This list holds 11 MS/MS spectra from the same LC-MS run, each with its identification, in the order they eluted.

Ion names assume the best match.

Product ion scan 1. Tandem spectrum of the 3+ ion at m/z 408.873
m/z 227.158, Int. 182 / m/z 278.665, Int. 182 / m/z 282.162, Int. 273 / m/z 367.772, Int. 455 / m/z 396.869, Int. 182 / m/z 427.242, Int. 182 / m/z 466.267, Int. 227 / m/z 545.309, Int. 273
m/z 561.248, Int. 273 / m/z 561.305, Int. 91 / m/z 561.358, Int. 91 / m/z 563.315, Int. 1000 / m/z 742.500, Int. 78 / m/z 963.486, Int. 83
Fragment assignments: 466.27 = y4; 563.32 = y5; 282.16 = y5++; 561.25 = b5; 545.31 = y5-H2O; 963.49 = y9-H2O
Peptide matches:
#1 DKTESTPTFAK (prob. 0.90)
Monoisotopic mass: 1223.6034 Da | Cleavages seen: 3 of 10

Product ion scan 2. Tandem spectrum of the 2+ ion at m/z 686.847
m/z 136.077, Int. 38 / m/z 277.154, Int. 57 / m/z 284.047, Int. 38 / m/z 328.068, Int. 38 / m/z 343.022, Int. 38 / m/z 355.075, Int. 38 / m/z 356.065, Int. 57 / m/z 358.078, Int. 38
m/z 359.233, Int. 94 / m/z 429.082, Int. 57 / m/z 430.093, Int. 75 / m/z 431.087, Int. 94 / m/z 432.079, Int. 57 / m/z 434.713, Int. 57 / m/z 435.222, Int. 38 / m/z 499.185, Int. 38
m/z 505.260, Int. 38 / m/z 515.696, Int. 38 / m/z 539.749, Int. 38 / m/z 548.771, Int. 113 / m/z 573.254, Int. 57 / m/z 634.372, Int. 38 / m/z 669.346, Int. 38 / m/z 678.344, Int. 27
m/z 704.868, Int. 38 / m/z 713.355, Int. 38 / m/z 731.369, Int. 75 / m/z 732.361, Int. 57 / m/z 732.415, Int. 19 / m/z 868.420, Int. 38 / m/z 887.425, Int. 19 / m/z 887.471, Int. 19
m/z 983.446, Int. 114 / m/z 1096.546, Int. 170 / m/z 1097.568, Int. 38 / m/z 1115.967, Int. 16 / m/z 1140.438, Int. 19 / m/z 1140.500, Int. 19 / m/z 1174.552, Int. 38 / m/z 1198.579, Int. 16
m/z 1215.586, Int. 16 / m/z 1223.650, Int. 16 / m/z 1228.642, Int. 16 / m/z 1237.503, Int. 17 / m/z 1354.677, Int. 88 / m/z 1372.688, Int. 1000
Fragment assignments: 359.23 = y3; 731.37 = y6; 868.42 = y7; 434.71 = y7++; 983.45 = y8; 1096.55 = y9; 548.77 = y9++; 277.15 = b2; 505.26 = b4; 1198.58 = b10; 713.36 = y6-H2O; 678.34 = p-NH3++; 136.08 = imm(Y)
Peptide matches:
#1 YIIDHQEDIAR (prob. 0.99)
Monoisotopic mass: 1371.6783 Da | Cleavages seen: 6 of 10

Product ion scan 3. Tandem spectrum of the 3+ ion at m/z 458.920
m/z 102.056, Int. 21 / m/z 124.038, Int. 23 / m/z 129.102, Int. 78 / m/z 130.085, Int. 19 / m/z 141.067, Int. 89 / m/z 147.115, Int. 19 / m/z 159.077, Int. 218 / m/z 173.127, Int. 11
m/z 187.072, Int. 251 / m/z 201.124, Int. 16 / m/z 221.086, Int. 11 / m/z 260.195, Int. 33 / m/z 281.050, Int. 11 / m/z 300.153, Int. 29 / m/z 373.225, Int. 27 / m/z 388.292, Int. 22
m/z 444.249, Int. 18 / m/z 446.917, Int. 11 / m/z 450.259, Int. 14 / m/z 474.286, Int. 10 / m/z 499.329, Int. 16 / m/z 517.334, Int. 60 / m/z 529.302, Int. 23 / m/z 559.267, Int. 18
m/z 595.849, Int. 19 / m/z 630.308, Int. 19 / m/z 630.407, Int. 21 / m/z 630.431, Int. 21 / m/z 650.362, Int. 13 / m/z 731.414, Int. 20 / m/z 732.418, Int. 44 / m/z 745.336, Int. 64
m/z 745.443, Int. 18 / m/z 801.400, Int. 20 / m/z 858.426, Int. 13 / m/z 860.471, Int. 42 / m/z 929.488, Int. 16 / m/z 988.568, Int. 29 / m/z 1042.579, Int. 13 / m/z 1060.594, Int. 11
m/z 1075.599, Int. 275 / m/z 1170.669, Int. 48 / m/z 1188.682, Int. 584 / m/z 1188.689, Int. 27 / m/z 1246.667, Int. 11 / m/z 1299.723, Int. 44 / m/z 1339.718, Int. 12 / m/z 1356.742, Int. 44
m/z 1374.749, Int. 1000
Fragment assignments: 147.12 = y1; 260.20 = y2; 388.29 = y3; 517.33 = y4; 745.44 = y6; 373.23 = y6++; 860.47 = y7; 988.57 = y8; 1075.60 = y9; 1188.68 = y10; 187.07 = b2; 300.15 = b3; 630.31 = b6; 745.34 = b7; 858.43 = b8; 129.10 = y1-H2O; 130.09 = y1-NH3; 499.33 = y4-H2O; 529.30 = y9-H2O++; 1170.67 = y10-H2O; 1299.72 = y11-H2O; 650.36 = y11-H2O++; 159.08 = a2; 1374.75 = p; 173.13 = int(LS-CO); 201.12 = int(LS); 102.06 = imm(E)
Peptide matches:
#1 GELSKDDLEKLK (prob. 0.99)
Monoisotopic mass: 1373.7402 Da | Cleavages seen: 10 of 11

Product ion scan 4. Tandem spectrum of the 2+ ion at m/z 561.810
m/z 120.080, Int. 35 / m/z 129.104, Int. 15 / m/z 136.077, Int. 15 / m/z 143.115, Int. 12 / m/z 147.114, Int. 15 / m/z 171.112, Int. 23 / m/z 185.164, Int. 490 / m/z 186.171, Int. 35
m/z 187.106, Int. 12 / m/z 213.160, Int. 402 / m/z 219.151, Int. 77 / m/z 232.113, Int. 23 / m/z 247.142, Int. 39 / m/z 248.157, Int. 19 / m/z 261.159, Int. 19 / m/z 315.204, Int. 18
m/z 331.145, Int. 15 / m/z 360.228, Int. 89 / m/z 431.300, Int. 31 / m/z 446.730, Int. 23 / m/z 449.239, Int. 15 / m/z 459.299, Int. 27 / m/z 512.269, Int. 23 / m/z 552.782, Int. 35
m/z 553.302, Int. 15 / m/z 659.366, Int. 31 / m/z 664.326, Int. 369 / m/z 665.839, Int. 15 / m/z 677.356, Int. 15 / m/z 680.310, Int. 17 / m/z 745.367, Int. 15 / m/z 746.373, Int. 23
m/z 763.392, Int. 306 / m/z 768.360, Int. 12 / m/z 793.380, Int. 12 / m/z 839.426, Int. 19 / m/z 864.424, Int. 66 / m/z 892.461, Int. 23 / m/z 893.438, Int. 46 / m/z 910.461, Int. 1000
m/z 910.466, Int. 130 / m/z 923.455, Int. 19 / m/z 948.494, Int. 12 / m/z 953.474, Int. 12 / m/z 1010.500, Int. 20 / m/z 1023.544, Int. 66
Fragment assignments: 147.11 = y1; 248.16 = y2; 449.24 = y4; 664.33 = y6; 763.39 = y7; 910.46 = y8; 1023.54 = y9; 213.16 = b2; 360.23 = b3; 459.30 = b4; 746.37 = y7-NH3; 893.44 = y8-NH3; 446.73 = y8-H2O++; 185.16 = a2; 431.30 = a4; 553.30 = p-NH3++; 219.15 = int(FV-CO); 247.14 = int(FV); 261.16 = int(IF); 120.08 = imm(F)
Peptide matches:
#1 VIFVTNNSTK (prob. 0.99)
Monoisotopic mass: 1121.6081 Da | Cleavages seen: 7 of 9

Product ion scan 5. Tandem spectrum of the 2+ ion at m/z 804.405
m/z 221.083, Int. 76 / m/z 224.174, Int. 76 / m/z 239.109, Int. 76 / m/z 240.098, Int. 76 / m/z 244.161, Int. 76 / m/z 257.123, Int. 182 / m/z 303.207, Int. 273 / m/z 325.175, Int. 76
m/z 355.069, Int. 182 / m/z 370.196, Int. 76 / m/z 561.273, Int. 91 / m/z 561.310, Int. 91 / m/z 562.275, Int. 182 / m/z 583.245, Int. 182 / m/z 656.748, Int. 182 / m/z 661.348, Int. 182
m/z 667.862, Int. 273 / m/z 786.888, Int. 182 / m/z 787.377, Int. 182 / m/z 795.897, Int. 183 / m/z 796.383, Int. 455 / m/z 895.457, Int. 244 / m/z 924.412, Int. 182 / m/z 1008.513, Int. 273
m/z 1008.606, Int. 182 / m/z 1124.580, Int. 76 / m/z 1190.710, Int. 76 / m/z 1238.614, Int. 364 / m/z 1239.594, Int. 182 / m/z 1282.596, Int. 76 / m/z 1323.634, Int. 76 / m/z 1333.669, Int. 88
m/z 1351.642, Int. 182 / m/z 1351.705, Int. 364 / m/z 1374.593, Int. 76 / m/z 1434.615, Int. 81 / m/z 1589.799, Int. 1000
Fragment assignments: 895.46 = y7; 1238.61 = y10; 1351.71 = y11; 257.12 = b2; 1333.67 = y11-H2O; 240.10 = b2-NH3; 583.25 = b5-NH3; 795.90 = p-NH3++
Peptide matches:
#1 QQLDDLYATQEKR (prob. 0.90)
Monoisotopic mass: 1606.7951 Da | Cleavages seen: 3 of 12

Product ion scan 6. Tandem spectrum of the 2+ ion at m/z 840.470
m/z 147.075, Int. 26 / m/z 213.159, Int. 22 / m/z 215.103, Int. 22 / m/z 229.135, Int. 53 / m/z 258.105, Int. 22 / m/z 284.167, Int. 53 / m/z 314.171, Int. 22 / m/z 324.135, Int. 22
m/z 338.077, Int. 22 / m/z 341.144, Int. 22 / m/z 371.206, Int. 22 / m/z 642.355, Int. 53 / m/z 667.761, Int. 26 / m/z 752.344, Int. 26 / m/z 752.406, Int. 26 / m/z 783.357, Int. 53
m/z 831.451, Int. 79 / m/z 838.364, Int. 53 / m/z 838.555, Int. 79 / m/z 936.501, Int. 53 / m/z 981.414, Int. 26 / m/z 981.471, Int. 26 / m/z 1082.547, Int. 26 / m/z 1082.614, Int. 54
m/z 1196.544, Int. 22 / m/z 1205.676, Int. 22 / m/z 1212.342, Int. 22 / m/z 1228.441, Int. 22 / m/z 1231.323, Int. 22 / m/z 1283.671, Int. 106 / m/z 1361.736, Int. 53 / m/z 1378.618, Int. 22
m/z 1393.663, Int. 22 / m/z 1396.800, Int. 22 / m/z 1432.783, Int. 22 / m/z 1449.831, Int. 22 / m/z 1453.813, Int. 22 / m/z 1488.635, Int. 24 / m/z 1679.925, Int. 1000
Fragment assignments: 284.17 = y2; 838.56 = y7; 1082.61 = y9; 1283.67 = b11; 642.36 = b11++; 831.45 = p-H2O++; 1679.93 = p
Peptide matches:
#1 VQQELDETKIVLHK (prob. 0.90)
Monoisotopic mass: 1678.9254 Da | Cleavages seen: 4 of 13

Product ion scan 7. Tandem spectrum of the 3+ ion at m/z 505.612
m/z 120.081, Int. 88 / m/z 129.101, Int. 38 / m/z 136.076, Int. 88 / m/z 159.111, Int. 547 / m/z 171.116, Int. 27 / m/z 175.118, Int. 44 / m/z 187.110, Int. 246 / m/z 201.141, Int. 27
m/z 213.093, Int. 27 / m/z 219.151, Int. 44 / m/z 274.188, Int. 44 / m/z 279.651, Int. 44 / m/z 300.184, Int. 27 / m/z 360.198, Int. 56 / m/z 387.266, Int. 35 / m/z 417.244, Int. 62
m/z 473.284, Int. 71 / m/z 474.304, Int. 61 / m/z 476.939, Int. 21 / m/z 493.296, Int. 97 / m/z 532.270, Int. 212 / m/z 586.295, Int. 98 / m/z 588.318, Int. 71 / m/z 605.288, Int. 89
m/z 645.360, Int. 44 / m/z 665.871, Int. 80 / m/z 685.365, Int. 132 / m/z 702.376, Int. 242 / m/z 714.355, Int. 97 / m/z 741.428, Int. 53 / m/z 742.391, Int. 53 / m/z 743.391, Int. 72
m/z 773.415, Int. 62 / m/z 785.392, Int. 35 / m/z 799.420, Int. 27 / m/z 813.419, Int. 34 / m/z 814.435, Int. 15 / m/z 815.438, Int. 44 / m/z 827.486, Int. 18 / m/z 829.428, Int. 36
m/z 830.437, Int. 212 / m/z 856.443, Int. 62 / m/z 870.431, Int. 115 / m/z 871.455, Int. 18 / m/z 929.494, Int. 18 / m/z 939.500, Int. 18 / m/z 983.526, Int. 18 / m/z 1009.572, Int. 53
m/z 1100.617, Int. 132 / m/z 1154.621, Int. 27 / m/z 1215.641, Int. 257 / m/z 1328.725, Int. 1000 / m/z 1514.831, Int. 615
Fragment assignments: 175.12 = y1; 360.20 = y3; 473.28 = y4; 588.32 = y5; 493.30 = y8++; 1100.62 = y9; 1215.64 = y10; 1328.73 = y11; 187.11 = b2; 799.42 = b7; 159.11 = a2; 1514.83 = p
Peptide matches:
#1 SVLDDRLKDIANR (prob. 0.99)
Monoisotopic mass: 1513.8213 Da | Cleavages seen: 9 of 12

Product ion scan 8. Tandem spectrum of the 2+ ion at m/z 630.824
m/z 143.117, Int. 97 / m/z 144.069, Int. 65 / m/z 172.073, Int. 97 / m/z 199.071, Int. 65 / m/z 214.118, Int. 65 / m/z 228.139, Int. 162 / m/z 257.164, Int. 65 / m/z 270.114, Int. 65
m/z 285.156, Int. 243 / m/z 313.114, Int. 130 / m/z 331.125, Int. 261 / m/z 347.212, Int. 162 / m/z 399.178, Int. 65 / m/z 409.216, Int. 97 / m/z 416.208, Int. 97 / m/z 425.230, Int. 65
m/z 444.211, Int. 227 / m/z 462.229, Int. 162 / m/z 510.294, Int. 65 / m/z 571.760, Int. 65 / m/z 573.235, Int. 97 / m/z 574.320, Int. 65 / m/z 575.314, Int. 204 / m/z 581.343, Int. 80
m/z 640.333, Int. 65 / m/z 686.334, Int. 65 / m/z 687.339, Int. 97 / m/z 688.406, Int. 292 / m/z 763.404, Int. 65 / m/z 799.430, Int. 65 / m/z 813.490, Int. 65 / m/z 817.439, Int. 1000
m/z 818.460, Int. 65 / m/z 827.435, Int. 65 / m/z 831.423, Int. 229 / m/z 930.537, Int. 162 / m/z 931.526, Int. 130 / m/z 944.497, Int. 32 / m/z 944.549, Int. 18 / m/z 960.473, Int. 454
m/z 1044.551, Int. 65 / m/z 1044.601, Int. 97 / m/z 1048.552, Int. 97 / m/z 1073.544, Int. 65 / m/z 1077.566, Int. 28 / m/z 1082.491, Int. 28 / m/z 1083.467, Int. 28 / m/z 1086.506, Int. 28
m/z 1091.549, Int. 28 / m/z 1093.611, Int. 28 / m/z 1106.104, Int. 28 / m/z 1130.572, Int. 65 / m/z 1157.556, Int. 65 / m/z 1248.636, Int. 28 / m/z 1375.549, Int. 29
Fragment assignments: 462.23 = y4; 575.31 = y5; 688.41 = y6; 817.44 = y7; 409.22 = y7++; 930.54 = y8; 1044.55 = y9; 331.13 = b3; 444.21 = b4; 686.33 = b6; 799.43 = b7; 199.07 = b2-H2O; 313.11 = b3-H2O
Peptide matches:
#1 DTNIELLDATR (prob. 0.99)
Monoisotopic mass: 1259.6357 Da | Cleavages seen: 6 of 10

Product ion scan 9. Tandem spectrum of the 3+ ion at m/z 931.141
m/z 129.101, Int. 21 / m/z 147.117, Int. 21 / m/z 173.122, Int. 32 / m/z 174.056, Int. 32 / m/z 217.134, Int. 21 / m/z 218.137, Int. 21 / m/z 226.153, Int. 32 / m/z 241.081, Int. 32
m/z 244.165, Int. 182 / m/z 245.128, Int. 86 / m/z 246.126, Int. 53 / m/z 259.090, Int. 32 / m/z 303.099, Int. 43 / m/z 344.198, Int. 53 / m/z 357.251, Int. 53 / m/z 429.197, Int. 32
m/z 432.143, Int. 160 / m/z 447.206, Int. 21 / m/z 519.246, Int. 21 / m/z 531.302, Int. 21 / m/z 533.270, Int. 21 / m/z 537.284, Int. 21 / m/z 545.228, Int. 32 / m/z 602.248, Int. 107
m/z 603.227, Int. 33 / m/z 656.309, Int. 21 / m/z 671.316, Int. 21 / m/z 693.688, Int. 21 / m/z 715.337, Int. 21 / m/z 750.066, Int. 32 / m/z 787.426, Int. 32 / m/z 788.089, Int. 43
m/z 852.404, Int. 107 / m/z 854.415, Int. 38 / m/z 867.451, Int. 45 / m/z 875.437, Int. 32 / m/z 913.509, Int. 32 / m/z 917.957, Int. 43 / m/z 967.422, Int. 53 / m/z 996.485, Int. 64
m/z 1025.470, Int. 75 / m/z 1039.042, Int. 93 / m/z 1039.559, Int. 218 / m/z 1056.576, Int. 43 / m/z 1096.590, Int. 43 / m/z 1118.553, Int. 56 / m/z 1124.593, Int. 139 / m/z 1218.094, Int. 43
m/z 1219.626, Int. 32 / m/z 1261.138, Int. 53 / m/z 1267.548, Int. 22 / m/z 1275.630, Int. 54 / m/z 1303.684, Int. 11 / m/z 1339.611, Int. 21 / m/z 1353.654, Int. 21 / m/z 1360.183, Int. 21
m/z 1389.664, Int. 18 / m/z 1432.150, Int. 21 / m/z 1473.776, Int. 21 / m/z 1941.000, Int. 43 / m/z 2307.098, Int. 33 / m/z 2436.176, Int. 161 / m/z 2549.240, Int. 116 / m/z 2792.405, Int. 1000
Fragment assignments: 244.17 = y2; 357.25 = y3; 1056.58 = y10; 1039.04 = y20++; 787.43 = y23+++; 174.06 = b1; 303.10 = b2; 432.14 = b3; 545.23 = b4; 602.25 = b5; 715.34 = b6; 852.40 = b7; 967.42 = b8; 1267.55 = b12; 1218.09 = b23++; 129.10 = y1-H2O; 226.15 = y2-H2O; 1039.56 = y10-NH3; 429.20 = int(EELG)
Peptide matches:
#1 [Acetyl]-MEELGIHDGGSVAIQRPSAPFAELPK (prob. 0.90)
Monoisotopic mass: 2790.4011 Da | Cleavages seen: 12 of 25

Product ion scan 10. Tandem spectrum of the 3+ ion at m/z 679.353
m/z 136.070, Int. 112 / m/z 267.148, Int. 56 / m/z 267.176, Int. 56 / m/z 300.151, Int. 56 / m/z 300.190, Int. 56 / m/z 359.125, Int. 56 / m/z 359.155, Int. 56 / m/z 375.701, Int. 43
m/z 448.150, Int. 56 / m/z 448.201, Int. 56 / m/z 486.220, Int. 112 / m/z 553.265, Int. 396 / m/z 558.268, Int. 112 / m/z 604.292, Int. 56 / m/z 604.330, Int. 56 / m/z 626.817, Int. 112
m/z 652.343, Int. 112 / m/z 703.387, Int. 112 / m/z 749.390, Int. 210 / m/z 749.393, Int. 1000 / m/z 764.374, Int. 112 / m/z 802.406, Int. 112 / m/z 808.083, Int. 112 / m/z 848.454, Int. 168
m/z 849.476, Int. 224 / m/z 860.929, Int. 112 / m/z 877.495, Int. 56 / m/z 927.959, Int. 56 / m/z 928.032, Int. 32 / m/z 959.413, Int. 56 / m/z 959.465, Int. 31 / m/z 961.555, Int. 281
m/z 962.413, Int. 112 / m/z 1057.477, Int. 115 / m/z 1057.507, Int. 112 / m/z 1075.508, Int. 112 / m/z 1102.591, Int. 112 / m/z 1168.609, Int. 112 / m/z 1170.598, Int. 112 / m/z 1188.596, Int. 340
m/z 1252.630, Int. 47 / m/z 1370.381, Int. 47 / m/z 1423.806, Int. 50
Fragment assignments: 553.27 = y5; 652.34 = y6; 749.39 = y7; 848.45 = y8; 961.56 = y9; 1075.51 = b11; 1188.60 = b12; 959.41 = b10-NH3; 1057.51 = b11-H2O; 1170.60 = b12-H2O; 300.19 = int(ISV)
Peptide matches:
#1 GQGMVSTDISVIVPVGTYGR (prob. 0.90)
Monoisotopic mass: 2035.0408 Da | Cleavages seen: 5 of 19

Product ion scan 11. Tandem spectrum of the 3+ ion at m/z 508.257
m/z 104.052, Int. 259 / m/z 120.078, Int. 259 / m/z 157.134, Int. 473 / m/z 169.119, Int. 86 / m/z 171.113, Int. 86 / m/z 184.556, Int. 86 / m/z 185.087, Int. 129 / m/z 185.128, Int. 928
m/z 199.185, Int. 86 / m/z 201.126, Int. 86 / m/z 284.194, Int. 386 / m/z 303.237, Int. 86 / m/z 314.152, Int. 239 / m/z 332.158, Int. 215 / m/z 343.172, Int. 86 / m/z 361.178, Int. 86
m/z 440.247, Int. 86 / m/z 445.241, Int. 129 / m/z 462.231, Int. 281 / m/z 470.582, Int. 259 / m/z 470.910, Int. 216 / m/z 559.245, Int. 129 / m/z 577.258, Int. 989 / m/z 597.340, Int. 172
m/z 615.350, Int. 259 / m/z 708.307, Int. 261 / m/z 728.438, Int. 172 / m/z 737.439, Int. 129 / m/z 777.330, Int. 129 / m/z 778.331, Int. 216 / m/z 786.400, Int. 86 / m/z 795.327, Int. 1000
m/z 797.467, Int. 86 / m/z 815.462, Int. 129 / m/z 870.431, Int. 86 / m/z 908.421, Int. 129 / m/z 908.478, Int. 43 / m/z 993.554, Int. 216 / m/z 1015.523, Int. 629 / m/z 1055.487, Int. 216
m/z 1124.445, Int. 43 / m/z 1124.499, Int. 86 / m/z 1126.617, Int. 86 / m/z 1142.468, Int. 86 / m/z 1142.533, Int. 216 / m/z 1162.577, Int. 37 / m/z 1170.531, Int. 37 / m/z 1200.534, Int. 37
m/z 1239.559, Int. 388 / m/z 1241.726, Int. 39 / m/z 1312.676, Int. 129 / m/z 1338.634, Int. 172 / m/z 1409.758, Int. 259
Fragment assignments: 361.18 = y3; 462.23 = y4; 577.26 = y5; 708.31 = y6; 795.33 = y7; 908.42 = y8; 1055.49 = y9; 1142.53 = y10; 1239.56 = y11; 1338.63 = y12; 185.13 = b2; 284.19 = b3; 615.35 = b6; 728.44 = b7; 815.46 = b8; 1162.58 = b11; 343.17 = y3-H2O; 559.25 = y5-H2O; 777.33 = y7-H2O; 1124.50 = y10-H2O; 597.34 = b6-H2O; 797.47 = b8-H2O; 157.13 = a2; 314.15 = int(PSF-H2O); 332.16 = int(PSF); 445.24 = int(PSFL); 104.05 = imm(M); 120.08 = imm(F)
Peptide matches:
#1 ALVPSFLSMDTEGR (prob. 0.99)
Monoisotopic mass: 1521.7497 Da | Cleavages seen: 10 of 13

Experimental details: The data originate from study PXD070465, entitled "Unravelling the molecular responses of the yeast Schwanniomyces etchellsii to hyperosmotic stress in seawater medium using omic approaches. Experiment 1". Schwanniomyces etchellsii was grown in freshwater-based (YPD) or seawater-based (SW-YPD) medium and sampled at different growth stages. Proteomes were compared to find molecular features behind its halotolerance. Sample conditions: organism: Schwanniomyces etchellsii; strain: CECT 11406; material: yeast cells. Enzymatic digestion was performed using trypsin. For these measurements the instrument was TripleTOF 6600+.